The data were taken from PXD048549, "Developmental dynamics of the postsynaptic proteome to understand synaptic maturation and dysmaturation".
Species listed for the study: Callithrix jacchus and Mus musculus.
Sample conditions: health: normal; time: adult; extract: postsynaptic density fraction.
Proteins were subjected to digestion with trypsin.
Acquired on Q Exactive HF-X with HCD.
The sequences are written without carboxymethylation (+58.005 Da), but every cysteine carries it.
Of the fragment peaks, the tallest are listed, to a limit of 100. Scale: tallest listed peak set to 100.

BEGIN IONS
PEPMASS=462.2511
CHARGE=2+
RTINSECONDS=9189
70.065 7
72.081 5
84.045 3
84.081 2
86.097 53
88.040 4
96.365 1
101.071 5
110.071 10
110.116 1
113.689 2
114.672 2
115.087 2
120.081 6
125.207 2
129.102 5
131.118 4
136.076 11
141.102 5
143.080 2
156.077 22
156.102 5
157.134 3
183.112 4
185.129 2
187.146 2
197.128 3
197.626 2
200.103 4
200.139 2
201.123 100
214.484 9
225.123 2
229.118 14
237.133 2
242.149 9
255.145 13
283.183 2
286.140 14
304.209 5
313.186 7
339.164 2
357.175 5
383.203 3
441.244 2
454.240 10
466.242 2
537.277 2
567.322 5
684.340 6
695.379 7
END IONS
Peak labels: 156.077 [y1 +H], 255.145 [y2 +V], 383.203 [y3 +Q], 454.240 [y4 +A], 567.322 [y5 +I], 695.379 [y7 +GA], 229.118 [b2 +DI], 286.140 [b3 +G], 357.175 [b4 +A], 237.133 [y2-H2O], 339.164 [b4-H2O], 88.040 [a1], 201.123 [a2], 157.134 [AI-CO internal], 185.129 [AI internal], 200.103 [AQ internal], 242.149 [IGA internal], 313.186 [IAQ internal], 72.081 [imm. V], 84.045 [imm. Q-NH3], 86.097 [imm. L/I], 101.071 [imm. Q], 110.071 [imm. H]
Match: DIGAIAQVH
Reliability: probable, 85%
Also possible: DLGALAQVH (unlikely, 15%)
The I/L forms fit the peaks equally well.
PTMs: none
Precursor error: +0.5 ppm